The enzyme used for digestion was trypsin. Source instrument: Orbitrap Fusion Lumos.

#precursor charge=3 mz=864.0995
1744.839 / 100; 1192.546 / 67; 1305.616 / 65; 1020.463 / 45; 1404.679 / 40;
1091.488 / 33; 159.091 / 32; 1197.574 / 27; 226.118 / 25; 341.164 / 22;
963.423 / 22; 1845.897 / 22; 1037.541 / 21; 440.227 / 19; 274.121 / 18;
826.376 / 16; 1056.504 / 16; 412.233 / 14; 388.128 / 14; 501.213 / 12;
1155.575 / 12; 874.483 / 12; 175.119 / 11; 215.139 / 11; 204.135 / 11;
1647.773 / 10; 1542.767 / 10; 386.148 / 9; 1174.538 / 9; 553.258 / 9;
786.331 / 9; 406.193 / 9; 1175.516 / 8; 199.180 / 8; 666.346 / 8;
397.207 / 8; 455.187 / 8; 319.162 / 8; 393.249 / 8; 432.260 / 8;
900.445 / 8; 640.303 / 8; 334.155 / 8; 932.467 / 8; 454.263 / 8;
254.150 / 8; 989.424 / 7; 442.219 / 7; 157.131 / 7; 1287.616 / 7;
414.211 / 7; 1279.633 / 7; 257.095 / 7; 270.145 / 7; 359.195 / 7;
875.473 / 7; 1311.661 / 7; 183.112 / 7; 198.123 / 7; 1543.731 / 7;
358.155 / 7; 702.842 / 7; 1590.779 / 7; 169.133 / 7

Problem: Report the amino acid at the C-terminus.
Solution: Lysine, symbol K.

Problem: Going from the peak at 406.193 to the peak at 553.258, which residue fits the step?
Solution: Delta = 147.065; match: phenylalanine (F) (residue mass 147.068).

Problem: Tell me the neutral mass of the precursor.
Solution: A neutral mass of 2589.277 Da follows from (m/z − 1.00728) × 3.

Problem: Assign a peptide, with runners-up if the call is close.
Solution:
#1 IC[Carbamidomethyl]SGTLITPGWVLTAGHC[Carbamidomethyl]LFSDGK	secure

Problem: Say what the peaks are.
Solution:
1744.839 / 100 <y16>; 1192.546 / 67 <y11>; 1305.616 / 65 <y12>; 1020.463 / 45 <y9>; 1404.679 / 40 <y13>;
1091.488 / 33 <y10>; 159.091 / 32 <immonium W>; 1197.574 / 27 <?>; 226.118 / 25 <?>; 341.164 / 22 <?>;
963.423 / 22 <y8>; 1845.897 / 22 <y17>; 1037.541 / 21 <?>; 440.227 / 19 <int PGWV>; 274.121 / 18 <b2>;
826.376 / 16 <y7>; 1056.504 / 16 <?>; 412.233 / 14 <?>; 388.128 / 14 <?>; 501.213 / 12 <b5-H2O>;
1155.575 / 12 <?>; 874.483 / 12 <?>; 175.119 / 11 <?>; 215.139 / 11 <int TL>; 204.135 / 11 <y2>;
1647.773 / 10 <y15>; 1542.767 / 10 <?>; 386.148 / 9 <?>; 1174.538 / 9 <y11-H2O>; 553.258 / 9 <y5>;
786.331 / 9 <?>; 406.193 / 9 <y4>; 1175.516 / 8 <y11-NH3>; 199.180 / 8 <?>; 666.346 / 8 <y6>;
397.207 / 8 <?>; 455.187 / 8 <?>; 319.162 / 8 <y3>; 393.249 / 8 <?>; 432.260 / 8 <?>;
900.445 / 8 <?>; 640.303 / 8 <?>; 334.155 / 8 <?>; 932.467 / 8 <?>; 454.263 / 8 <?>;
254.150 / 8 <?>; 989.424 / 7 <?>; 442.219 / 7 <?>; 157.131 / 7 <?>; 1287.616 / 7 <y12-H2O>;
414.211 / 7 <?>; 1279.633 / 7 <?>; 257.095 / 7 <?>; 270.145 / 7 <?>; 359.195 / 7 <int SGTL>;
875.473 / 7 <?>; 1311.661 / 7 <?>; 183.112 / 7 <?>; 198.123 / 7 <?>; 1543.731 / 7 <?>;
358.155 / 7 <?>; 702.842 / 7 <y13²⁺>; 1590.779 / 7 <y14>; 169.133 / 7 <?>

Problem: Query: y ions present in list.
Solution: y2, y3, y4, y5, y6, y7, y8, y9, y10, y11, y12, y13, y14, y15, y16 and y17.

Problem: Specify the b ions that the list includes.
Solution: b2.

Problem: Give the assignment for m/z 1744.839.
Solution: The peak at m/z 1744.839 is y16: the last 16 residues (PGWVLTAGHCLFSDGK), charge 1+.